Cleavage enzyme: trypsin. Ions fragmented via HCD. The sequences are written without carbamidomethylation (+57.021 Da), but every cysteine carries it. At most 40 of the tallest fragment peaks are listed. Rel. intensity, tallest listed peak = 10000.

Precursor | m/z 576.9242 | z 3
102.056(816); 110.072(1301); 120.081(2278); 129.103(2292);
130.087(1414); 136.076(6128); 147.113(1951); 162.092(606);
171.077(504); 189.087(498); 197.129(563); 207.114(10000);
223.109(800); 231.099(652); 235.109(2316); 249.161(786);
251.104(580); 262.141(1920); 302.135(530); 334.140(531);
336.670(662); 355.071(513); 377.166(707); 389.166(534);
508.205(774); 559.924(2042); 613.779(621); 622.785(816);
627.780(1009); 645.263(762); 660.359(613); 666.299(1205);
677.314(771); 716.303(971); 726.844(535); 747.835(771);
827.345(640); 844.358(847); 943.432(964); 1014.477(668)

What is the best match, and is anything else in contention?
SFYSTEAVQAHMN[+0.9840]DK
Estimated confidence: near certain

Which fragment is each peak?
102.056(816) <Imm-E>; 110.072(1301) <Imm-H>; 120.081(2278) <Imm-F>; 129.103(2292) <y1-H2O>;
130.087(1414) <y1-NH3>; 136.076(6128) <Imm-Y>; 147.113(1951) <y1>; 162.092(606) <unassigned>;
171.077(504) <unassigned>; 189.087(498) <y3++>; 197.129(563) <unassigned>; 207.114(10000) <a2>;
223.109(800) <YS-CO internal>; 231.099(652) <TE internal>; 235.109(2316) <b2>; 249.161(786) <unassigned>;
251.104(580) <YS internal>; 262.141(1920) <y2>; 302.135(530) <TEA internal>; 334.140(531) <unassigned>;
336.670(662) <unassigned>; 355.071(513) <unassigned>; 377.166(707) <y3>; 389.166(534) <STEA internal>;
508.205(774) <y4>; 559.924(2042) <unassigned>; 613.779(621) <y11-H2O++>; 622.785(816) <y11++>;
627.780(1009) <unassigned>; 645.263(762) <y5>; 660.359(613) <unassigned>; 666.299(1205) <y12++>;
677.314(771) <unassigned>; 716.303(971) <y6>; 726.844(535) <unassigned>; 747.835(771) <y13++>;
827.345(640) <y7-NH3>; 844.358(847) <y7>; 943.432(964) <y8>; 1014.477(668) <y9>

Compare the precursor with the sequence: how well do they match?
A theoretical m/z of 576.9226 puts the error at +2.7 ppm.

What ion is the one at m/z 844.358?
The annotation at m/z 844.358 is y7, which stands for the last 7 residues (QAHMNDK), charge 1+.

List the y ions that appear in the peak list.
y1, y2, y3, y4, y5, y6, y7, y8, y9, y11, y12 and y13.